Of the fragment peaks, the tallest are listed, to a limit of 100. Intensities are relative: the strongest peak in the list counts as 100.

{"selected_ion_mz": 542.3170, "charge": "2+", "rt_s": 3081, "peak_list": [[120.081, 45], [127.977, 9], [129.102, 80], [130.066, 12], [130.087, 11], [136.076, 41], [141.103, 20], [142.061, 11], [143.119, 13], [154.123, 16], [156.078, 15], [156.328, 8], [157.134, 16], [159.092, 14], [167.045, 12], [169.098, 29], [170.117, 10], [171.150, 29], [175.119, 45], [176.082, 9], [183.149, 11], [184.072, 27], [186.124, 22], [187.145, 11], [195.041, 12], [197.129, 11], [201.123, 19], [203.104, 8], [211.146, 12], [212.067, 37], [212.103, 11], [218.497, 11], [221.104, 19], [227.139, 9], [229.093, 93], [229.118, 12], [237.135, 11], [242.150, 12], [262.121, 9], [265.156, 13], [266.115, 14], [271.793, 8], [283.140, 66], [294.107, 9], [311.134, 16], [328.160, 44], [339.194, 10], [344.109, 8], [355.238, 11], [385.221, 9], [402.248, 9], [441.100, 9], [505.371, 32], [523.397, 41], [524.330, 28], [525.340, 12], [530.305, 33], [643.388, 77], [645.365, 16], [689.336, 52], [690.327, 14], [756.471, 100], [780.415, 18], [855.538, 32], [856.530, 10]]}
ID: NNVIIQLNR 0.99
Elemental formula: C46H82N16O14
Mass error: -0.2 ppm
Share of listed intensity explained: 33%
Bond coverage: 6 of 8
Observed mass: 1082.619 Da
Peak labels:
ion	m/z
y6	756.471
b2	229.093
y5	643.388
y1	175.119
b3	328.160
b2-NH3	212.067
y4	530.305
y7	855.538
b3-NH3	311.134
y3	402.248
y3-NH3	385.221

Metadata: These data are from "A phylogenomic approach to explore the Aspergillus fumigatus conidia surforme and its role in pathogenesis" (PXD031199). Trypsin shaving of 1e9 conidia for 5 min at 37 C, filtered, acidified, dried; nanoLC (C18, 90 min gradient) on Q Exactive HF, Top15 DDA, positive mode. Conditions of this sample: material: conidial surface peptides (trypsin shaving); medium: potato dextrose agar. The digesting enzyme was trypsin. The instrument was Q Exactive HF.